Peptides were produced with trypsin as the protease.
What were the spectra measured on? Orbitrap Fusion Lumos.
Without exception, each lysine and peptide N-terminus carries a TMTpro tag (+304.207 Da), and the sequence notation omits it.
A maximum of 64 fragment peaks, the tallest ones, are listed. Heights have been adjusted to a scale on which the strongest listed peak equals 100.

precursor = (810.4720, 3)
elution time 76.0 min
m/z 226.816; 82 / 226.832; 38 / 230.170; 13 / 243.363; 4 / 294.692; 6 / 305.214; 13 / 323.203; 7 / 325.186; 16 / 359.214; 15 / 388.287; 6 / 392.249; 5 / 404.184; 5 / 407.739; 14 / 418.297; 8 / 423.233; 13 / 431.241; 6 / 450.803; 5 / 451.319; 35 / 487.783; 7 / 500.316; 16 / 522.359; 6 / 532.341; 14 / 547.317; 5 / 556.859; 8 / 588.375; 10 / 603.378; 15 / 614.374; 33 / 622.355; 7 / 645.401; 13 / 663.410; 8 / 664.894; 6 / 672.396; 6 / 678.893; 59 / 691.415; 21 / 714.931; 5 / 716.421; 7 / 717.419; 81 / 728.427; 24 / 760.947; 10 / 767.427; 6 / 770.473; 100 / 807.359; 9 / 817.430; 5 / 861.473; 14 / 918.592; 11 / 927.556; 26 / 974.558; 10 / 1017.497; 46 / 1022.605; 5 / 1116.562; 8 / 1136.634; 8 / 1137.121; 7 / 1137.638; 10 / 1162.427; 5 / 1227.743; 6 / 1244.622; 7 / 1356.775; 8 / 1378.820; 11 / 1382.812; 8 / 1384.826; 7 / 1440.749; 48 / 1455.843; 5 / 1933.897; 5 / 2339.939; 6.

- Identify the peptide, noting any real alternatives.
  RGSLPIALDEVITDGHK, probability 0.99

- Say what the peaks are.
  294.692 y2++
305.214 whole tag
323.203 y3++
431.241 y5++
451.319 y1+
487.783 y6++
500.316 b7++
556.859 b8++
588.375 y2+
614.374 b9++
645.401 y3+
678.893 b10++
728.427 b11++
861.473 y5+
974.558 y6+
1227.743 b9+
1356.775 b10+
1455.843 b11+

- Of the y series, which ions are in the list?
  y1, y2, y3, y5 and y6.

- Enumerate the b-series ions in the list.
  b7, b8, b9, b10 and b11.

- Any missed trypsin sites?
  1 (after R1).